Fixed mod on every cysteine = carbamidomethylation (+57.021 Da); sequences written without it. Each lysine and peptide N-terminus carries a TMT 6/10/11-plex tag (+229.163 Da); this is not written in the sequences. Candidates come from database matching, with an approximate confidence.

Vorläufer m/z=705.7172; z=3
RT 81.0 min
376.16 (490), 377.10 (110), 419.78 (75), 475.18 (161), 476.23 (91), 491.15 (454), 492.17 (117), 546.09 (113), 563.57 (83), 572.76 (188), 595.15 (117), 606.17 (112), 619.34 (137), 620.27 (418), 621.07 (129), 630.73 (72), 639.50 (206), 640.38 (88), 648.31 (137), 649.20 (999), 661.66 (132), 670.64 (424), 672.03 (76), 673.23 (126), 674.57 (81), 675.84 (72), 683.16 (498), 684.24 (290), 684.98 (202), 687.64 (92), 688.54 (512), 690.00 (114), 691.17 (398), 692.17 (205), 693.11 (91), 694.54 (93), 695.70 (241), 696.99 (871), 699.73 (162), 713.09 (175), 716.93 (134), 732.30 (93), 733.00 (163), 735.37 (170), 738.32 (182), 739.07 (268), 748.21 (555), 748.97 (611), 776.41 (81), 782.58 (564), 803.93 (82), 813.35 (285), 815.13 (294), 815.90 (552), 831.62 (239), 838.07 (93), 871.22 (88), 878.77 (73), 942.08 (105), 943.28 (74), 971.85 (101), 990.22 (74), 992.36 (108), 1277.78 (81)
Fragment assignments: 376.16 is y1 +K | 491.15 is y2 +D | 620.27 is y3 +E | 691.17 is y4 +A | 419.78 is y5²⁺ +F | 716.93 is y11²⁺ | 683.16 is b4 | 639.50 is b10²⁺ | 713.09 is b11²⁺ +F | 748.21 is b12²⁺ +A | 813.35 is b13²⁺ +E | 673.23 is y4-H2O | 572.76 is b9-H2O²⁺ | 803.93 is b13-H2O²⁺ | 699.73 is p-H2O³⁺ | 377.10 is y1 M+1 | 492.17 is y2 M+1 | 621.07 is y3 M+1 | 684.24 is b4 M+1 | 692.17 is y4 M+1
Best hit: PENLPPLTADFAEDK
Est. probability: 0.99
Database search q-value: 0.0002 | From protein: Albumin (ALB, P02769) | Residues: 322-336 | Neutral mass: 2114.130 Da

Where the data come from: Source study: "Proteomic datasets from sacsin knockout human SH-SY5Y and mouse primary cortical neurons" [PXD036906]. The sample was sourced from Mus musculus. The proteins underwent trypsin digestion. Fragmentation method: CID. Expect fragment mass errors of up to 0.5 m/z.